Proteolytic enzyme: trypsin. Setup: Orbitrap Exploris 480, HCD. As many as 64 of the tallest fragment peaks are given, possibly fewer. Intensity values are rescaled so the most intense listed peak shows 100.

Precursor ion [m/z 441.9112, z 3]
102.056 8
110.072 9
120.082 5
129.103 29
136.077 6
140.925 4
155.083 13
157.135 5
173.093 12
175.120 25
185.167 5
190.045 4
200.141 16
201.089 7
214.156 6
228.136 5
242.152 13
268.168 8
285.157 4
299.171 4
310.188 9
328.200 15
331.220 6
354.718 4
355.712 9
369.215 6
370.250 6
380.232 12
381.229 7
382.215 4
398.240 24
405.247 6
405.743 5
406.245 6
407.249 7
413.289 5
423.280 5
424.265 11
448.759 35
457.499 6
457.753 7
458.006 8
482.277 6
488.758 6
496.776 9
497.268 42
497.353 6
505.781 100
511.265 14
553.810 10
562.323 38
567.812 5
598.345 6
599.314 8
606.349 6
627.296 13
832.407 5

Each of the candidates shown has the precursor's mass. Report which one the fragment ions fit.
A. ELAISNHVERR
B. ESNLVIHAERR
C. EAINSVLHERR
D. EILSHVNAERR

Choice C, EAINSVLHERR. Count of matched b and y ions: 3 for A, 2 for B, 8 for C and 2 for D.

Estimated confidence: 99%
Peak identities: 505.781 = y8 2+ | 497.268 = y8-NH3 2+ | 562.323 = y9 2+ | 448.759 = y7 2+ | 175.120 = y1 | 200.141 = internal IN-CO | 173.093 = a2 | 553.810 = y9-NH3 2+ | 355.712 = y5 2+ | 496.776 = y8-H2O 2+ | 110.072 = imm. H | 102.056 = a1 | 201.089 = b2 | 331.220 = y2 | 405.247 = y6 2+ | 228.136 = internal IN | 299.171 = y4 2+